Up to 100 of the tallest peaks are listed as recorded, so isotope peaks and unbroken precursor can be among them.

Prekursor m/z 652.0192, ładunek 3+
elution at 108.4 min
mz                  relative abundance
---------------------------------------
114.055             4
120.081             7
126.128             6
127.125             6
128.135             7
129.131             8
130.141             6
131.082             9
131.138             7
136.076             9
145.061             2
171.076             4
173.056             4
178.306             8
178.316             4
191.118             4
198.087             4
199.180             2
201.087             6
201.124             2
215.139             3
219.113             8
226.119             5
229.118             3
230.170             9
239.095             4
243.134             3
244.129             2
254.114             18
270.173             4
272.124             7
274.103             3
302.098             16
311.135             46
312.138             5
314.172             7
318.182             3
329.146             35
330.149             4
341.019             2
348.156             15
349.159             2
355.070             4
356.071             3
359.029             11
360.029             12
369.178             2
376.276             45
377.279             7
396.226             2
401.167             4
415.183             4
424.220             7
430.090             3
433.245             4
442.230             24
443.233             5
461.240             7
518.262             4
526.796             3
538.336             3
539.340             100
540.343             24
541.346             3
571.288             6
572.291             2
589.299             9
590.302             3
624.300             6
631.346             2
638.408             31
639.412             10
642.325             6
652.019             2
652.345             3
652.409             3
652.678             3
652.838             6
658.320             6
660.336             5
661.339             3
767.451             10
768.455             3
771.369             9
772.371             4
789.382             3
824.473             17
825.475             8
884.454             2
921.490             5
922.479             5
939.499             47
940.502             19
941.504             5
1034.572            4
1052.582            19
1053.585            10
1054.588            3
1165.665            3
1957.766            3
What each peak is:
y1 +K(+229.16)	376.28
y2 +Y	539.34
y2++	270.17
y3 +V	638.41
y4 +E	767.45
y5 +G	824.47
y6 +D	939.50
y7 +L	1052.58
y7++	526.80
y8 +I	1165.67
b1 +(+42.01)-A	114.06
b2 +G	171.08
b3 +T	272.12
b4 +G	329.15
b5 +L	442.23
b6 +F	589.30
b7 +A	660.34
b8 +E	789.38
y6-H2O	921.49
y6-NH3	922.48
y7-H2O	1034.57
b3-H2O	254.11
b4-H2O	311.14
b5-H2O	424.22
b6-H2O	571.29
b7-H2O	642.33
b8-H2O	771.37
b9-H2O	884.45
a3	244.13
precursor+++	652.02
int. DG-CO	145.06
int. DG	173.06
int. FA-CO	191.12
int. AE	201.09
int. LD-CO	201.12
int. EI-CO	215.14
int. FA	219.11
int. LD	229.12
int. EI	243.13
int. DGE	302.10
int. AEI	314.17
int. GLF	318.18
int. FAE	348.16
int. DGEV	401.17
int. LDGE	415.18
int. LFAE	461.24
imm(F)	120.08
imm(Y)	136.08
intact tag	230.17
reporter ion	126.13
reporter ion	127.13
reporter ion	128.14
reporter ion	129.13
reporter ion	130.14
reporter ion	131.14
b4-H2O iso1	312.14
b4 iso1	330.15
int. FAE iso1	349.16
y1 iso1	377.28
b5 iso1	443.23
y2 iso1	540.34
y2 iso2	541.35
b6-H2O iso1	572.29
b6 iso1	590.30
y3 iso1	639.41
b7 iso1	661.34
y4 iso1	768.46
b8-H2O iso1	772.37
y5 iso1	825.48
y6 iso1	940.50
y6 iso2	941.50
y7 iso1	1053.59
y7 iso2	1054.59
Proposed sequence: (+42.01)-AGTGLFAEILDGEVYK(+229.16) (99%)
Calculated mass: 1953.0298 Da
Error: +3.1 ppm

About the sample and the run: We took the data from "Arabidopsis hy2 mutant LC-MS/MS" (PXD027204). The sample was sourced from Arabidopsis thaliana. The enzyme used for digestion was trypsin. MS instrument: Orbitrap Fusion Lumos | fragmentation: HCD.